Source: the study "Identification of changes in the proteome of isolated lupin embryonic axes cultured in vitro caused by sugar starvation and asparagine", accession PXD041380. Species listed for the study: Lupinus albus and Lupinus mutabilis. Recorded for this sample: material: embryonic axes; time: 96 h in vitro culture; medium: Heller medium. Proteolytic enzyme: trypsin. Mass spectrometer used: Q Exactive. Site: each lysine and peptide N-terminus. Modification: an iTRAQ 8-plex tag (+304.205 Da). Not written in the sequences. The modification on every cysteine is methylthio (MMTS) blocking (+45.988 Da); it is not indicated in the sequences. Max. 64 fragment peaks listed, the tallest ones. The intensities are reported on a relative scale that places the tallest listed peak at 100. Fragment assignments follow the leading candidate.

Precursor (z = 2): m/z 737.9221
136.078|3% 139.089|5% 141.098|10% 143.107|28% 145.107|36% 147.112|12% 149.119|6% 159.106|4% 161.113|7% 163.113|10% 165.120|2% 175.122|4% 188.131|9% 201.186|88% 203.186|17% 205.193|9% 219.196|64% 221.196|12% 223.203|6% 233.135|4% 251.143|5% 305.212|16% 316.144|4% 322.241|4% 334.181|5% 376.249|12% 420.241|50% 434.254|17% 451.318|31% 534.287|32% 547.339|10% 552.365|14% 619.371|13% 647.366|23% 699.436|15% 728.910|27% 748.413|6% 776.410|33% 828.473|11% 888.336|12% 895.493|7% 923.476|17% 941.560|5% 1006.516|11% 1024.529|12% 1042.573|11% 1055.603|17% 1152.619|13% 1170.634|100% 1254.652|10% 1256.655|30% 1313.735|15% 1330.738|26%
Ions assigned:
y1 +K	451.32
y2 +T	552.37
y3 +F	699.44
y4 +E	828.47
y5 +L	941.56
y6 +N	1055.60
b1 +D	420.24
b2 +N	534.29
b3 +L	647.37
b4 +E	776.41
b5 +F	923.48
b6 +T	1024.53
b6-H2O	1006.52
a3	619.37
a4	748.41
precursor-H2O²⁺	728.91
cleaved tag	305.21
What it could be:
#1 DNLEFTK (high, 99%)
PTMs: only the fixed ones; Chemical formula: C52[13C]14H107N15[15N]2O20; Precursor error: +0.5 ppm; Intensity explained: 35%; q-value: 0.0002